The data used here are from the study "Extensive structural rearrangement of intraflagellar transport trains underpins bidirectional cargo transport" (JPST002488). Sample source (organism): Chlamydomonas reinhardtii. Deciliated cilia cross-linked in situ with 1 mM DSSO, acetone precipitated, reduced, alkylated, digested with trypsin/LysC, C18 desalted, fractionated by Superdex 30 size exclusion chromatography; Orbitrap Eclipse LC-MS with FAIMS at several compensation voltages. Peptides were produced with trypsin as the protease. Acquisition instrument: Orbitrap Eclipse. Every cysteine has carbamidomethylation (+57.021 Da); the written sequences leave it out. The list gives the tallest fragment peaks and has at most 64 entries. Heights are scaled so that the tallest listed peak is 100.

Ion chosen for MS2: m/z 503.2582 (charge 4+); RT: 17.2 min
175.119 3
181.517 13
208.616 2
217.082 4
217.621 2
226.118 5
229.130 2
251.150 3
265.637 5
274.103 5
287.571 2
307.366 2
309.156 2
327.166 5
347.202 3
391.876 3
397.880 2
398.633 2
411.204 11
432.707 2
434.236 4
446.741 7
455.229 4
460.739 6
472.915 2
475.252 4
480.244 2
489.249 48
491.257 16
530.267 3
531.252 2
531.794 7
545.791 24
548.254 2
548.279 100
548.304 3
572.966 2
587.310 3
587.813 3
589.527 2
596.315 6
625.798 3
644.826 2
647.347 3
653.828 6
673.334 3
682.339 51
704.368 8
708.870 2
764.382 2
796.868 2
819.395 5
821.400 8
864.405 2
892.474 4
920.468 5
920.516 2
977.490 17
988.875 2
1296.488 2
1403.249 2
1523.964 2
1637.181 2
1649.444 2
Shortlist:
1. IHRGGGGEGVGITDGVGGSTAR	0.99
Modifications: none | Formula: C81H136N30O30 | Calculated monoisotopic mass: 2009.0039 Da | Error: -0.1 ppm | Explained intensity: 82% | Measured neutral mass: 2009.004 Da
What each peak is: 175.119 is y1+; 208.616 is y4-H2O++; 217.082 is internal-TD; 217.621 is y4++; 229.130 is y2-NH3+; 251.150 is b2+; 265.637 is y6-H2O++; 274.103 is internal-TDG; 347.202 is y3+; 397.880 is b13+++; 411.204 is b9++; 434.236 is y4+; 455.229 is b15+++; 460.739 is b10++; 480.244 is b11-H2O++; 489.249 is b11++; 491.257 is y5+; 530.267 is y6-H2O+; 531.252 is y6-NH3+; 545.791 is b12++; 548.279 is y6+; 587.310 is b13-H2O++; 587.813 is b13-H2O++ isotope; 596.315 is b13++; 644.826 is b14-H2O++; 647.347 is y7+; 653.828 is b14++; 673.334 is b15-H2O++; 682.339 is b15++; 704.368 is y8+; 764.382 is b8+; 819.395 is y9+; 821.400 is b9+; 892.474 is a10+; 920.468 is b10+; 977.490 is b11+